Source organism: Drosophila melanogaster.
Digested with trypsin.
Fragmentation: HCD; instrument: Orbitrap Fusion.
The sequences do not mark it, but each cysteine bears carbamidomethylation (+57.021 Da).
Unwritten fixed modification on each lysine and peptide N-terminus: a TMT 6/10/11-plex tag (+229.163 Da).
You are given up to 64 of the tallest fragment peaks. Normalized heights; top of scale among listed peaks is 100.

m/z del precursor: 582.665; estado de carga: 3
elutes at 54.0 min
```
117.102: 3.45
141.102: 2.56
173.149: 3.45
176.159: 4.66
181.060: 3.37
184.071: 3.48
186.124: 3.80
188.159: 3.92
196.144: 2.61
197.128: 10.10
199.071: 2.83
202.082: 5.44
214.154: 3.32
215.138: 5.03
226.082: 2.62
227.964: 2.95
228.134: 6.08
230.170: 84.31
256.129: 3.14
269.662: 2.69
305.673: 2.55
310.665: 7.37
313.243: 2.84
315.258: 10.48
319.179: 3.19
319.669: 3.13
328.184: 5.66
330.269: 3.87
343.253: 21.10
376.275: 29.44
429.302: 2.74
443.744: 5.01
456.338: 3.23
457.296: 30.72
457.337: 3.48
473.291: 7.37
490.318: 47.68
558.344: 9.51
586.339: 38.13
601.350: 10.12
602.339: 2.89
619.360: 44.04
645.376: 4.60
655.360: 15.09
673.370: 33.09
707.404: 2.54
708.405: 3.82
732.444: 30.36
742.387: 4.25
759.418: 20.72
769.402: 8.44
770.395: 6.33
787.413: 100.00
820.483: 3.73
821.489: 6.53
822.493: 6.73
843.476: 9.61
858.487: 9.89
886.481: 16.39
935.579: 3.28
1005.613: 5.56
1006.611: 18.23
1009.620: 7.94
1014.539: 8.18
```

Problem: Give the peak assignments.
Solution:
  376.275 y1
  490.318 y2
  619.360 y3
  732.444 y4
  343.253 b1
  457.296 b2
  586.339 b3
  673.370 b4
  787.413 b5
  886.481 b6
  1014.539 b7
  473.291 y2-17
  601.350 y3-18
  602.339 y3-17
  843.476 y5-17
  655.360 b4-18
  769.402 b5-18
  315.258 a1
  429.302 a2
  558.344 a3
  645.376 a4
  759.418 a5
  858.487 a6
  184.071 internal SN-18
  202.082 internal SN
  228.134 internal VQ
  230.170 intact tag

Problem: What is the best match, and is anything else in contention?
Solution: LNESNVQLENK
ID confidence: 0.99
Also possible: none in contention

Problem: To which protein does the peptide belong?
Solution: Restin homolog (CLIP-190, Q9VJE5), residues 1261 to 1271.

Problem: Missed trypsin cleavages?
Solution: No.